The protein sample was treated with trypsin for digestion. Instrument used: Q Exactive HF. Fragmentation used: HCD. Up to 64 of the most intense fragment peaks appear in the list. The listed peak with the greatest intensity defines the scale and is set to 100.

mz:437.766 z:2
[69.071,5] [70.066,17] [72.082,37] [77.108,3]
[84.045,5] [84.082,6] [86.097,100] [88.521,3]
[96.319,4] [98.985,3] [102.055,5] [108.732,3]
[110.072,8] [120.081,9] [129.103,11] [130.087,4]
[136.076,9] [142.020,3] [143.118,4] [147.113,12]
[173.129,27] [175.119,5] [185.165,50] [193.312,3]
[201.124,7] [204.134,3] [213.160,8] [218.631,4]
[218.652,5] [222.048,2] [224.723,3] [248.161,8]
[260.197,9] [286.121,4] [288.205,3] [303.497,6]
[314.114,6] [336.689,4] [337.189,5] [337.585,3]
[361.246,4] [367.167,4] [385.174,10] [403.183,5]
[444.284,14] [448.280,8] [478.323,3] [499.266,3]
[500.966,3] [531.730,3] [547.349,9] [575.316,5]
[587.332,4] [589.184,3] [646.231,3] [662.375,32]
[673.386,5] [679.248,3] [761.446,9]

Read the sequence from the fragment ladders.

For the precursor at m/z 437.766 in charge state 2+, the neutral mass is 873.517 Da.

y series, reading in from the C-terminus, initial value water plus a proton (19.018):
y1 147.113: +128.095 = K
y2 260.197: +113.084 = L/I
y3 361.246: +101.049 = T
y4 448.280: +87.034 = S
y5 547.349: +99.069 = V
y6 662.375: +115.026 = D
y7 761.446: +99.071 = V
Delta (MH+ - last y): 113.08 = L/I

The peptide in the match is IVDVSTIK, at 873.517 Da by calculation. Caveat: nothing in these steps tells L from I.

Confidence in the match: 0.99
Marked peaks:
72.082 → Imm-V
84.082 → Imm-K-NH3
86.097 → Imm-L/I
129.103 → y1-H2O
130.087 → y1-NH3
147.113 → y1
185.165 → a2
213.160 → b2
260.197 → y2
361.246 → y3
403.183 → internal-DVST
448.280 → y4
547.349 → y5
662.375 → y6
761.446 → y7